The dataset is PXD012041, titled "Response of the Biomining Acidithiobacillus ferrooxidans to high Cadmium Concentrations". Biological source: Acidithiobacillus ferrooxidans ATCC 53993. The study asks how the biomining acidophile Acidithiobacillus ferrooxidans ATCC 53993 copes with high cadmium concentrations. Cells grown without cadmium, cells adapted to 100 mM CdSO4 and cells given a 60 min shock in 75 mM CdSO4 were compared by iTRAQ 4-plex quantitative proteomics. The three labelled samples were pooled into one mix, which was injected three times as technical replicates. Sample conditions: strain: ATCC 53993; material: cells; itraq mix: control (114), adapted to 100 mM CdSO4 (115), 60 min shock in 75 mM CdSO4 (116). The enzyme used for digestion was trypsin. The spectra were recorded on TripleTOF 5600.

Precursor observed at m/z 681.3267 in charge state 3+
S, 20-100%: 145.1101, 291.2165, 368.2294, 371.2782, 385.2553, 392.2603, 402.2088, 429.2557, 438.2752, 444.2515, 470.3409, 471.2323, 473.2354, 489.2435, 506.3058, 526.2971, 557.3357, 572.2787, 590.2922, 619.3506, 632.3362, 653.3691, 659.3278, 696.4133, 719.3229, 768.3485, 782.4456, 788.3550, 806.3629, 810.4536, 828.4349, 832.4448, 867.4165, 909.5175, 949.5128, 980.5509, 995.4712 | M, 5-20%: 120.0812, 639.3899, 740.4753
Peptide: (+144.10)-AADSTESLQQVC(+45.99)AYPLR (confidence 99%)
PTMs: an iTRAQ 4-plex tag on the N-terminus and methylthio (MMTS) blocking on C12 | Calculated monoisotopic mass: 2040.9730 Da | Precursor mass error: -7.2 ppm | Share of listed intensity explained: 39% | Backbone bonds with an ion: 10 of 16 | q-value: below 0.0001 | Taxon: Acidithiobacillus ferrooxidans | Measured neutral mass: 2040.958 Da | Stretches of unproven order: A1-D3, L8-Q9, A13-Y14, P15-R17
Fragment assignments:
  145.1101 whole tag
  368.2294 y3-NH3
  385.2553 y3
  402.2088 b3
  471.2323 b4-H2O
  489.2435 b4
  572.2787 b5-H2O
  590.2922 b5
  619.3506 y5
  719.3229 b6
  768.3485 y6
  788.3550 b7-H2O
  806.3629 b7
  867.4165 y7
  995.4712 y8